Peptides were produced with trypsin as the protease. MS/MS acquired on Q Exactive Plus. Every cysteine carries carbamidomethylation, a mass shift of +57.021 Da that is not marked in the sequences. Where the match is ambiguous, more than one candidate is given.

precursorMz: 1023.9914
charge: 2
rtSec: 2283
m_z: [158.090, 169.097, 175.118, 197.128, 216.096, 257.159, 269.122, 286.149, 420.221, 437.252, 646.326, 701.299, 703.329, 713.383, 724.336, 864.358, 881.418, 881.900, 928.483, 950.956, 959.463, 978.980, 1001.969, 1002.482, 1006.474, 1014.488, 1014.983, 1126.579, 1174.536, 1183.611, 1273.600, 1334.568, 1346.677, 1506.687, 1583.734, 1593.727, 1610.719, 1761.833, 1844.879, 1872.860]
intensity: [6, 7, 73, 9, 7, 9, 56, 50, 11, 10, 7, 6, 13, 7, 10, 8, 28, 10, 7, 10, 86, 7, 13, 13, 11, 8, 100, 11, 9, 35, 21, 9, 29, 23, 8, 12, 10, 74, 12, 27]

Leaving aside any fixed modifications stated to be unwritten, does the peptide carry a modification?
Negative.

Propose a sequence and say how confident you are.
ERPASCYGPTSQLYYVR
Est. probability: 99%

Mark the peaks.
158.090 (y1-NH3); 169.097 (internal PA); 175.118 (y1); 216.096 (internal SQ); 257.159 (y2-NH3); 269.122 (b2-NH3); 286.149 (b2); 420.221 (y3-NH3); 437.252 (y3); 701.299 (b6); 724.336 (b13²⁺); 864.358 (b7); 881.418 (y15²⁺); 928.483 (y7); 950.956 (y16-NH3²⁺); 959.463 (y16²⁺); 1014.983 (prec-H2O²⁺); 1126.579 (y9); 1183.611 (y10); 1334.568 (b12); 1346.677 (y11); 1506.687 (y12); 1593.727 (y13); 1610.719 (b14); 1761.833 (y15); 1872.860 (b16)

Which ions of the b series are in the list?
b2, b6, b7, b12, b13, b14 and b16.

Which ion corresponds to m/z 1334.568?
The ion b12 accounts for m/z 1334.568: the first 12 residues (ERPASCYGPTSQ), charge 1+.

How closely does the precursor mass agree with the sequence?
Referenced to the computed m/z of 1023.9887, the error is +2.6 ppm.

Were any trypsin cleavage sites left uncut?
Missed cleavages: none.